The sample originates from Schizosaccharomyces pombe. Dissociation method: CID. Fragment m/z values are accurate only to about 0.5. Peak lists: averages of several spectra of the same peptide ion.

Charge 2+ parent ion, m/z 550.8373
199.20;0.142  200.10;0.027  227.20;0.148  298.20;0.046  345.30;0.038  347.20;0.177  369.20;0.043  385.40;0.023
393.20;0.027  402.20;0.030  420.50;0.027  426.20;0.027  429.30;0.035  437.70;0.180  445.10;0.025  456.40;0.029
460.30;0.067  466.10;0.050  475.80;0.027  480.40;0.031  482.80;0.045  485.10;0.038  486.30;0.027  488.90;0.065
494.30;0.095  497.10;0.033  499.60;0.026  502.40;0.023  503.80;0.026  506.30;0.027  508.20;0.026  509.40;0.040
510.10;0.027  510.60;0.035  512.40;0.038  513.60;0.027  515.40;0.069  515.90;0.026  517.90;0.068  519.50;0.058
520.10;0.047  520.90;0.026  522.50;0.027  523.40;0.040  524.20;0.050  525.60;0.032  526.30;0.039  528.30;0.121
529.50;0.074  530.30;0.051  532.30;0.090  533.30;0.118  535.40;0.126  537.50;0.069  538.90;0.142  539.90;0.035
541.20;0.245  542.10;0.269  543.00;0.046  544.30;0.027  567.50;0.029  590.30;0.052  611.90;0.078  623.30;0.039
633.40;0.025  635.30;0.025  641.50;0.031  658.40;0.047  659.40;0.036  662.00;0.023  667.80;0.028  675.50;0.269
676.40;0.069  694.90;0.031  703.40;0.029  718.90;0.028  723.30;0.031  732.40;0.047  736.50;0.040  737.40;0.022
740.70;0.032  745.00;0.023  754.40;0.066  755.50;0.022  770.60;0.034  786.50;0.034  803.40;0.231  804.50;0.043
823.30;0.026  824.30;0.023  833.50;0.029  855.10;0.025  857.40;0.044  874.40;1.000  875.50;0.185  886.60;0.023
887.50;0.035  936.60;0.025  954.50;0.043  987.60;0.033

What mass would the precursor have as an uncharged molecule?
M = (m/z − 1.00728) × 2 = 1099.660 Da.

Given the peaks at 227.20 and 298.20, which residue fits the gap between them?
The distance between the peaks is 71.00, which fits the residue mass of alanine (A), 71.04.

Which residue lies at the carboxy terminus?
Lysine, written K.

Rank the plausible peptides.
LLAQQSLSIK (confident)

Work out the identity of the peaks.
y8 874.40, precursor-18^2 542.10, y6 675.50, y7 803.40, y8 13C 875.50, y8^2 437.70, y3 347.20, b2 227.20, a2 199.20, y9^2 494.30, y6 13C 676.40, y4 460.30, b7 754.40, y6-17 658.40, b3 298.20, y8-17 857.40, y7 13C 804.50, b9 954.50, b7-18 736.50, b6-18 623.30, y9 987.60, b4 426.20, b9-18 936.60, b7 13C 755.50